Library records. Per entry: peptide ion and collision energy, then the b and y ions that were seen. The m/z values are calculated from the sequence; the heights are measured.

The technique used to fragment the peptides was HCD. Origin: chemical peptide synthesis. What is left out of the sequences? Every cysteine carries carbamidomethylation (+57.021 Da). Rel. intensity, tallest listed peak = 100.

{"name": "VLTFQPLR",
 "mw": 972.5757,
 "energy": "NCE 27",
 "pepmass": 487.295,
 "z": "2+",
 "peaks": [[761.430, 100, "y_6"], [213.160, 31, "b_2"], [660.383, 27, "y_5"], [385.256, 26, "y_3"], [513.314, 22, "y_4"], [874.515, 9, "y_7"], [314.207, 7, "b_3"], [381.219, 5, "y_6 2+"], [175.119, 4, "y_1"], [437.761, 3, "y_7 2+"], [330.695, 3, "y_5 2+"], [257.161, 1, "y_4 2+"], [288.203, 1, "y_2"], [589.334, 1, "b_5"], [461.276, 1, "b_4"]]}

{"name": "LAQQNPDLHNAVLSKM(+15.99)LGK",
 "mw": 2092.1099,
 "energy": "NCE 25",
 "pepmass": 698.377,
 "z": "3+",
 "peaks": [[769.922, 100, "y_14 2+"], [826.943, 72, "y_15 2+"], [890.972, 59, "y_16 2+"], [185.128, 33, "b_2"], [955.002, 32, "y_17 2+"], [663.882, 30, "y_12 2+"], [313.187, 25, "b_3"], [601.799, 22, "b_11 2+"], [555.289, 20, "b_5"], [990.520, 18, "y_18 2+"], [792.465, 16, "y_7"], [147.113, 12, "y_1"], [679.381, 12, "y_6"], [441.246, 11, "b_4"], [651.333, 10, "b_12 2+"], [607.340, 9, "y_11 2+"], [317.218, 8, "y_3"], [464.254, 7, "y_4"]]}

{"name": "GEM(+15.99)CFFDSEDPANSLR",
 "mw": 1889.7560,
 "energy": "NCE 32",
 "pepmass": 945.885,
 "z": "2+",
 "peaks": [[657.368, 100, "y_6"], [1250.565, 30, "y_11"], [1103.496, 28, "y_10"], [988.469, 24, "y_9"], [334.107, 13, "b_3"], [772.395, 12, "y_7"], [1397.633, 11, "y_12"], [375.235, 7, "y_3"], [901.437, 7, "y_8"], [1557.664, 7, "y_13"], [175.119, 6, "y_1"], [641.206, 5, "b_5"], [489.278, 5, "y_4"], [187.071, 5, "b_2"], [494.137, 4, "b_4"], [288.203, 3, "y_2"], [560.315, 2, "y_5"], [788.274, 2, "b_6"], [903.301, 1, "b_7"], [852.853, 1, "y_14 2+"], [990.333, 1, "b_8"], [1704.699, 1, "y_14"], [625.786, 1, "y_11 2+"]]}

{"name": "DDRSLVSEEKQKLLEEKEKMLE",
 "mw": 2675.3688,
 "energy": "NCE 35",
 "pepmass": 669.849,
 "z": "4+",
 "peaks": [[148.060, 100, "y_1"], [587.278, 81, "b_5"], [261.145, 57, "y_2"], [686.347, 39, "b_6"], [902.421, 20, "b_8"], [474.194, 18, "b_4"], [644.312, 16, "b_11 2+"], [708.360, 15, "b_12 2+"], [1031.464, 14, "b_9"], [649.323, 14, "y_5"], [520.280, 13, "y_4"], [773.379, 13, "b_7"], [764.902, 13, "b_13 2+"], [759.416, 11, "y_12 2+"], [777.417, 10, "y_6"], [806.084, 10, "b_20 3+"], [762.404, 9, "b_19 3+"], [453.734, 9, "y_7 2+"], [387.191, 8, "b_10 3+"], [387.193, 8, "b_7 2+"], [821.444, 8, "b_14 2+"], [906.460, 7, "y_7"], [510.270, 7, "b_13 3+"], [885.965, 7, "b_15 2+"], [549.311, 6, "y_13 3+"], [592.326, 6, "y_14 3+"], [392.185, 5, "y_3"], [631.339, 5, "y_10 2+"], [1035.503, 5, "y_8"], [695.387, 5, "y_11 2+"], [387.162, 5, "b_3"], [996.022, 4, "y_16 2+"], [664.350, 4, "y_16 3+"], [843.779, 4, "b_21 3+"], [823.463, 4, "y_13 2+"], [294.143, 4, "b_5 2+"], [547.965, 4, "b_14 3+"], [1159.559, 4, "b_10"], [950.487, 4, "b_16 2+"], [574.797, 4, "y_9 2+"], [676.692, 3, "b_17 3+"], [719.706, 3, "b_18 3+"], [343.677, 3, "b_6 2+"], [516.236, 3, "b_9 2+"], [887.985, 3, "y_14 2+"], [231.061, 3, "b_2"], [1148.587, 3, "y_9"], [952.506, 2, "y_15 2+"], [518.255, 2, "y_8 2+"], [1079.055, 2, "b_18 2+"], [237.601, 2, "b_4 2+"], [633.993, 1, "b_16 3+"], [590.979, 1, "b_15 3+"]]}

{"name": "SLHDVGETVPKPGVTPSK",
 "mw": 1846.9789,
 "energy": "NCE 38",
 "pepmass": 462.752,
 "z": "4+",
 "peaks": [[685.388, 100, "y_7"], [331.198, 48, "y_3"], [453.209, 35, "b_4"], [609.299, 16, "b_6"], [552.278, 16, "b_5"], [338.182, 15, "b_3"], [147.113, 14, "y_1"], [432.245, 14, "y_4"], [455.771, 13, "y_9 2+"], [201.123, 13, "b_2"], [234.145, 12, "y_2"], [343.198, 12, "y_7 2+"], [738.342, 11, "b_7"], [910.536, 10, "y_9"], [588.335, 9, "y_6"], [839.389, 7, "b_8"], [407.245, 4, "y_8 2+"], [813.483, 4, "y_8"], [505.306, 2, "y_10 2+"], [166.102, 2, "y_3 2+"], [227.108, 2, "b_4 2+"], [531.314, 2, "y_5"], [216.626, 2, "y_4 2+"], [518.259, 1, "b_10 2+"]]}

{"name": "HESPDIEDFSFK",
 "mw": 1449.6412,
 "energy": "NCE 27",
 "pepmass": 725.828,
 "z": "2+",
 "peaks": [[267.109, 100, "b_2"], [1184.547, 91, "y_10"], [1097.515, 42, "y_9"], [354.141, 31, "b_3"], [1313.590, 26, "y_11"], [528.282, 22, "y_4"], [923.374, 18, "b_8"], [147.113, 14, "y_1"], [294.181, 14, "y_2"], [885.435, 12, "y_7"], [679.305, 10, "b_6"], [643.309, 8, "y_5"], [1157.475, 8, "b_10"], [381.213, 8, "y_3"], [1304.543, 8, "b_11"], [566.221, 7, "b_5"], [772.351, 7, "y_6"], [1000.462, 6, "y_8"], [1070.443, 6, "b_9"], [808.347, 5, "b_7"], [549.261, 5, "y_9 2+"], [657.298, 4, "y_11 2+"]]}